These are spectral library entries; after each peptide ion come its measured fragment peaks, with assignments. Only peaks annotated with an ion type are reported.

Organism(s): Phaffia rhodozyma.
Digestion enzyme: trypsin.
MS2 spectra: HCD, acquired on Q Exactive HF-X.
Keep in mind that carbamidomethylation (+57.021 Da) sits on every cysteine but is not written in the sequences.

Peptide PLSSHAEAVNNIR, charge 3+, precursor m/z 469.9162
- 110.072:97 immonium H
- 175.119:64 y1
- 183.149:100 a2
- 261.637:43 b5++
- 297.156:33 b6++
- 361.677:37 b7++
- 397.196:23 b8++
- 512.271:33 y9++
- 516.289:67 y4
- 615.357:44 y5
- 655.844:46 y12++
- 686.395:77 y6
- 815.436:79 y7
- 886.474:73 y8
Probability: 0.99

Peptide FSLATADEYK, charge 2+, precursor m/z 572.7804
- 120.081:100 immonium F
- 129.102:28 y1-H2O
- 130.086:15 y1-NH3
- 136.075:14 immonium Y
- 147.113:20 y1
- 207.113:33 a2
- 217.097:13 b2-H2O
- 235.107:27 b2
- 272.160:18 SLA internal
- 310.176:13 y2
- 330.182:17 b3-H2O
- 625.281:13 y5
- 726.329:37 y6
- 797.366:40 y7
- 910.453:28 y8
- 997.479:14 y9
Probability: 0.99

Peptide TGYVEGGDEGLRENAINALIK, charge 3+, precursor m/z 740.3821
- 129.102:6 y1-H2O
- 130.086:5 y1-NH3
- 131.081:3 a2
- 136.076:100 immonium Y
- 147.113:12 y1
- 159.076:9 b2
- 186.087:2 NA internal
- 193.097:3 GY-CO internal
- 201.123:6 VE-CO internal
- 221.092:4 GY internal
- 229.118:5 VE internal
- 235.144:15 YV-CO internal
- 260.197:13 y2
- 263.139:5 YV internal
- 299.170:3 NAI internal
- 304.129:3 b3-H2O
- 320.160:2 GYV internal
- 322.139:54 b3
- 373.280:3 y3
- 393.213:7 a4
- 421.208:5 b4
- 444.317:3 y4
- 558.360:3 y5
- 656.389:4 y12++
- 720.912:12 y13++
- 806.936:7 y15++
- 835.446:48 y16++
- 890.963:8 y17-H2O++
- 899.968:60 y17++
- 949.502:31 y18++
- 1031.035:4 y19++
Probability: 0.99

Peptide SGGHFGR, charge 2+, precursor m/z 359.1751
- 110.072:26 immonium H
- 120.081:11 immonium F
- 145.061:11 b2
- 158.092:15 y1-NH3
- 175.119:100 y1
- 232.140:22 y2
- 258.637:40 y4++
- 287.149:21 y5++
- 311.146:9 a4
- 315.659:33 y6++
- 339.141:7 b4
- 379.209:56 y3
- 516.268:11 y4
- 573.289:15 y5
- 630.310:9 y6
Probability: 0.99

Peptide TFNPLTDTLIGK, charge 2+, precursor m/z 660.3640
- 120.081:9 immonium F
- 129.102:4 y1-H2O
- 147.113:3 y1
- 183.149:5 PL-CO internal
- 184.108:2 NP-CO internal
- 186.124:2 y2-H2O
- 204.134:19 y2
- 211.144:4 PL internal
- 212.103:4 NP internal
- 215.139:2 LT internal
- 221.128:100 a2
- 249.123:44 b2
- 262.118:9 FN internal
- 294.181:2 PLT-H2O internal
- 312.192:3 PLT internal
- 317.218:7 y3
- 325.187:5 NPL internal
- 328.223:1 TLI internal
- 330.165:2 LTD internal
- 345.156:1 b3-H2O
- 346.139:1 b3-NH3
- 363.166:9 b3
- 427.218:7 PLTD internal
- 430.302:4 y4
- 431.212:3 LTDT internal
- 470.279:4 y9-H2O++
- 479.284:18 y9++
- 527.301:3 y10-H2O++
- 528.265:4 PLTDT internal
- 531.350:9 y5
- 536.305:5 y10++
- 641.351:11 PLTDTL internal
- 646.377:9 y6
- 729.415:2 y7-H2O
- 747.424:23 y7
- 860.509:10 y8
- 939.552:3 y9-H2O
- 957.561:57 y9
- 1053.593:1 y10-H2O
- 1054.581:2 y10-NH3
- 1071.604:21 y10
Probability: 0.99

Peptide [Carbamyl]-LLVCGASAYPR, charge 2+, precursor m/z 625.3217
- 129.102:21 a1
- 133.043:5 immonium C(cam)
- 136.076:4 immonium Y
- 157.097:52 b1
- 175.119:8 y1
- 185.165:8 LV-CO internal
- 213.160:3 LV internal
- 218.060:2 CG internal
- 242.186:8 a2
- 255.145:7 y2-NH3
- 260.106:6 VC internal
- 270.181:87 b2
- 272.171:24 y2
- 289.096:5 CGA internal
- 341.255:3 a3
- 369.249:22 b3
- 373.190:3 LVC internal
- 432.193:3 y8-H2O++
- 435.235:12 y3
- 441.200:11 y8++
- 506.272:8 y4
- 593.304:22 y5
- 664.340:9 y6
- 721.362:51 y7
- 864.366:3 y8-NH3
- 881.393:100 y8
- 980.462:33 y9
- 1093.545:7 y10
Probability: 0.90